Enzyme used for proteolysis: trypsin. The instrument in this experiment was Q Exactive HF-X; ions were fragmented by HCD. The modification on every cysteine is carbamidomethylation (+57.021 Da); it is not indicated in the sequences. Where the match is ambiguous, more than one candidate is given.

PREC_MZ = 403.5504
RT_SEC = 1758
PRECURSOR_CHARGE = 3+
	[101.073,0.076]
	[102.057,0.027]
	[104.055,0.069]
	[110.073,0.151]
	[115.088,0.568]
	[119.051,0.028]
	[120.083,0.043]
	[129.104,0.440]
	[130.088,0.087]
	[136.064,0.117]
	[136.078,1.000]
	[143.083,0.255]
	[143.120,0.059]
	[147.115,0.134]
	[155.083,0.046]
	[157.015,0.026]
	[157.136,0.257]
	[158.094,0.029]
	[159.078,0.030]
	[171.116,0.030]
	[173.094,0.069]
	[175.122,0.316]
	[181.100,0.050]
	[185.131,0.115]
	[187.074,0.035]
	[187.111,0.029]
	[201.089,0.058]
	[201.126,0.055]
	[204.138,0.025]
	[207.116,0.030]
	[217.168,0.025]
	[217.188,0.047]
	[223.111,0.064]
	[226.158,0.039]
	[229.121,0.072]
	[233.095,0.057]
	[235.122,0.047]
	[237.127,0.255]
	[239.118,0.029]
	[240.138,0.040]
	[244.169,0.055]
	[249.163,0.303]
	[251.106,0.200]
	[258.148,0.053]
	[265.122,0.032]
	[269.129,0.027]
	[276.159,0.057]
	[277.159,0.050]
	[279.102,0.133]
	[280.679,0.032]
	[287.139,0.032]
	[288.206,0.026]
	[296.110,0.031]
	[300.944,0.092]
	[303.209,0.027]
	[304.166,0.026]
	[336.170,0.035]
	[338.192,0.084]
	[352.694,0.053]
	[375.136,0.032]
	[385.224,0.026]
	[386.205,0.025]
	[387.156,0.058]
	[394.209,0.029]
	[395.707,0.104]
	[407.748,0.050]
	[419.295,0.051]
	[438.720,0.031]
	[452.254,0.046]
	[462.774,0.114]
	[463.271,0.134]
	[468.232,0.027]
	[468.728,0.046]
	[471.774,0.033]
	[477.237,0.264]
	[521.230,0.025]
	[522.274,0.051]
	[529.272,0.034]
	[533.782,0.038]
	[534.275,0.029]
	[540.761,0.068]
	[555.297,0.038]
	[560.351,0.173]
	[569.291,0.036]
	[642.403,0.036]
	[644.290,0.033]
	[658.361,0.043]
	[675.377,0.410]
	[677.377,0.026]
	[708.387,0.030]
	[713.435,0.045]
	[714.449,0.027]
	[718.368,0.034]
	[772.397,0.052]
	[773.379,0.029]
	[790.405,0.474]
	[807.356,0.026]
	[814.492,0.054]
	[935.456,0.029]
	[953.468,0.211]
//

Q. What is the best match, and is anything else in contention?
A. AAIYDN(+0.98)GVKEK
Estimated probability: 0.99
Close rivals: none

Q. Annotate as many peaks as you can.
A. 136.078 -> imm. Y, 115.088 -> a2+, 790.405 -> y7+, 129.104 -> y1-H2O+, 675.377 -> y6+, 249.163 -> internal-IY-CO, 477.237 -> y8++, 157.136 -> internal-AI-CO, 143.083 -> b2+, 953.468 -> y8+, 251.106 -> internal-YD-CO, 560.351 -> y5+, 147.115 -> y1+, 279.102 -> internal-YD, 185.131 -> internal-AI, 395.707 -> y7++, 130.088 -> y1-NH3+, 338.192 -> y6++, 387.156 -> internal-DN(+0.98)GV, 276.159 -> y2+, 258.148 -> y2-H2O+, 772.397 -> y7-H2O+, 277.159 -> internal-IY, 468.728 -> y8-NH3++, 658.361 -> y6-NH3+, 533.782 -> y9++, 569.291 -> y10++, 280.679 -> y5++, 773.379 -> y7-NH3+, 935.456 -> y8-H2O+, 102.057 -> imm. E, 468.232 -> y8-H2O++

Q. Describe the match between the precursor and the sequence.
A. The calculated m/z comes out at 403.5434, for an error of +17.3 ppm.